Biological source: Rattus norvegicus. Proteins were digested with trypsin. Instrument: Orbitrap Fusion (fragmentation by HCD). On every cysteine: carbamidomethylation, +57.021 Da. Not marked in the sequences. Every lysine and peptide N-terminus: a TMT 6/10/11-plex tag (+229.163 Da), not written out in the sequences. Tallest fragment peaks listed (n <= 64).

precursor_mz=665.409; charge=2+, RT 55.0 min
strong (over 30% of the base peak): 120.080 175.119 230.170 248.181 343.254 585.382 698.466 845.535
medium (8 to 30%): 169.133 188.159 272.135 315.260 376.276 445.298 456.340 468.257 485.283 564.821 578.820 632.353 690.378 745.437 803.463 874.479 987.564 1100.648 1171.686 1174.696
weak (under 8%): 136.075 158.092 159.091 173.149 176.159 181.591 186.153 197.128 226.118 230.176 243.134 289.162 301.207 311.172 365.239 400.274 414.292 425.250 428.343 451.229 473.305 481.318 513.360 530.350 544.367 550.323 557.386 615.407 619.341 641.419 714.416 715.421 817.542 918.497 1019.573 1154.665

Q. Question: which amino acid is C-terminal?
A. That is arginine (R).

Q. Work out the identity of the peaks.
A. 175.119: y1 +R, 289.162: y2 +N, 485.283: y4 +PV, 632.353: y5 +F, 745.437: y6 +L, 874.479: y7 +E, 987.564: y8 +L, 343.254: b1 +L, 456.340: b2 +L, 585.382: b3 +E, 698.466: b4 +L, 845.535: b5 +F, 158.092: y1-17, 272.135: y2-17, 468.257: y4-17, 315.260: a1, 428.343: a2, 557.386: a3, 817.542: a5, 169.133: int(PV-28), 197.128: int(PV), 243.134: int(LE), 311.172: int(PVN), 120.080: imm F, 230.170: cleaved tag

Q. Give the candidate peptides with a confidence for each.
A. LLELFPVNR
Confidence: near certain, 99%

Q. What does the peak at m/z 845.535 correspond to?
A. The signal at m/z 845.535 corresponds to b5, namely the first 5 residues (LLELF), charge 1+.

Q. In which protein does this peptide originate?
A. eIF5-mimic protein 1 (Bzw2, Q9WTT7), residues 216 to 224.